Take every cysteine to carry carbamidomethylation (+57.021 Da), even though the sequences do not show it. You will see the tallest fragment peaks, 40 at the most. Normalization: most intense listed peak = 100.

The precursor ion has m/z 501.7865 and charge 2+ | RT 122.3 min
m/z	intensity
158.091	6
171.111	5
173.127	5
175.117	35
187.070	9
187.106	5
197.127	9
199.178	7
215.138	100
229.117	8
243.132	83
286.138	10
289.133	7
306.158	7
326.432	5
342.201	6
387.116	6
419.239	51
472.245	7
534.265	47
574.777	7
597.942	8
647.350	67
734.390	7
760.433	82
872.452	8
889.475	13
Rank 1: LEILDIMR
How sure: very high, 99%
PTMs: none
Calculated mass: 1001.5580 Da
Error: +0.5 ppm
Matched intensity: 85%
Bond coverage: 7 of 7
Stretches of unproven order: none
Assigned peaks:
158.09 y1-NH3+
175.12 y1+
215.14 a2+
229.12 internal-LD
243.13 b2+
289.13 y2-NH3+
306.16 y2+
342.20 internal-ILD
419.24 y3+
534.27 y4+
647.35 y5+
760.43 y6+
872.45 y7-NH3+
889.48 y7+

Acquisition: Protein cleavage by trypsin. Fragmentation: HCD; instrument: Q Exactive.